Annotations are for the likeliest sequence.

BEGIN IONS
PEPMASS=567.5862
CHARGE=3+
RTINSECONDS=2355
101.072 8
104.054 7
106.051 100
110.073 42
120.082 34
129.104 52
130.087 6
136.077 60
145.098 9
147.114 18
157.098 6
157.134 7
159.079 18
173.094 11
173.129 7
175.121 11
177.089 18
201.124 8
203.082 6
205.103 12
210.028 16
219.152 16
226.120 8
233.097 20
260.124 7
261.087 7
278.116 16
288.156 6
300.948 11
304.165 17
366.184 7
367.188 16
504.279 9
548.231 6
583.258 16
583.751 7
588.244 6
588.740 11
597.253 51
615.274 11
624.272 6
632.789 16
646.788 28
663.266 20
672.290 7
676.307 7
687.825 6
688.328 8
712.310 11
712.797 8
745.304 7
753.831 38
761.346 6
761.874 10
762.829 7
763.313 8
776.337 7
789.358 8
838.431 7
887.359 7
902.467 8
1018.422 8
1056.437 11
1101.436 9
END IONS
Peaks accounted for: 106.051 is y1+ +S; 177.089 is y2+ +A; 278.116 is b2+ +YN; 1056.437 is b9+; 597.253 is b10++ +H; 646.788 is b11++ +V; 712.310 is b12++ +M; 762.829 is b13++ +T; 159.079 is y2-H2O+; 260.124 is y3-H2O+; 261.087 is b2-NH3+; 588.244 is b10-H2O++; 588.740 is b10-NH3++; 753.831 is b13-H2O++; 145.098 is internal TA-CO; 173.094 is internal TA; 205.103 is internal MT-CO; 233.097 is internal MT; 366.184 is internal EHV; 104.054 is immonium M; 110.073 is immonium H; 120.082 is immonium F; 136.077 is immonium Y
Rank 1: YNKDDGSFEHVMTAS
Match probability: 99%
Alternative assignments: -
Precursor error: +12.9 ppm | Intensity explained: 55% | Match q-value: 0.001 | Source protein: Lactonase family protein (KII88_00795, A0AB35FXC4) | Species: Leuconostoc gelidum | Termini: one end was not made by the enzyme

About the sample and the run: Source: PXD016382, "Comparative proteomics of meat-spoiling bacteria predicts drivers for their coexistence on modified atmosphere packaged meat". Conditions of this sample: material: bacterial cells; medium: meat simulation medium; time: exponential growth phase. Digest: trypsin. The spectra come from Q Exactive HF-X, and fragmentation was by HCD.